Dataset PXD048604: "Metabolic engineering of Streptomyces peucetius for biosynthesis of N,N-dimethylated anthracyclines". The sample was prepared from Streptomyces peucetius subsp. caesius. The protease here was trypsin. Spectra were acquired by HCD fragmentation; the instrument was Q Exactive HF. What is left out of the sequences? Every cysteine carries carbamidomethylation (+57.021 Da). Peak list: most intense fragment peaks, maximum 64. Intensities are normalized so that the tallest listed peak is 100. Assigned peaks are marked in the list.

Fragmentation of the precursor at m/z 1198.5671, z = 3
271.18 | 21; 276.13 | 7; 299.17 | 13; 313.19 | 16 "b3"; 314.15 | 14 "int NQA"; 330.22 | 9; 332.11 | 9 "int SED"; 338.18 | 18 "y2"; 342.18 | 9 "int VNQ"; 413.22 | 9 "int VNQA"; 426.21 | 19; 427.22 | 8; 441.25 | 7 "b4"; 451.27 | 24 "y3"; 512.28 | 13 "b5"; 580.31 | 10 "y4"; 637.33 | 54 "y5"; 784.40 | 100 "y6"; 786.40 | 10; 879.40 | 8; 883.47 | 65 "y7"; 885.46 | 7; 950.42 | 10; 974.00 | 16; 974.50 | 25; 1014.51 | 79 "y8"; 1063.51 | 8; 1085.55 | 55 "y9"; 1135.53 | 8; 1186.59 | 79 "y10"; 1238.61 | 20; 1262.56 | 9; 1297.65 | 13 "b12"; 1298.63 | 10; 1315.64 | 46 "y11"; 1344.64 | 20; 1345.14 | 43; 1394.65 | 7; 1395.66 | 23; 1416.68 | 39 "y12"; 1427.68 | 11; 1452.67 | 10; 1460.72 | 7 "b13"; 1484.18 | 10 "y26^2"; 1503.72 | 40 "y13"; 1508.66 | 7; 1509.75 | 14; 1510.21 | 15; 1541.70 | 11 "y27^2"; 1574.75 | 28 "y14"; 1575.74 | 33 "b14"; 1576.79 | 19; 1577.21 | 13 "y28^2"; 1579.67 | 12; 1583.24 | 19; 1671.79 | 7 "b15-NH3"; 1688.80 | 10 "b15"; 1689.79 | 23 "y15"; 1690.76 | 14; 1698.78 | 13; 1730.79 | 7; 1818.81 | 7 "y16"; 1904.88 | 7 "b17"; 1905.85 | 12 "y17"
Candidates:
#1 VVNQADNSELARYDLSEDASTETAMVFGELYR (99%)
Precursor error: +4.6 ppm | Intensity explained: 66% | Source protein: TerD family protein (OGH68_10700, A0ABY6I829) | Location: 131-162 | Neutral mass: 3592.679 Da | Residues the ladder does not order: V1-N3, N7-R12, Y31-R32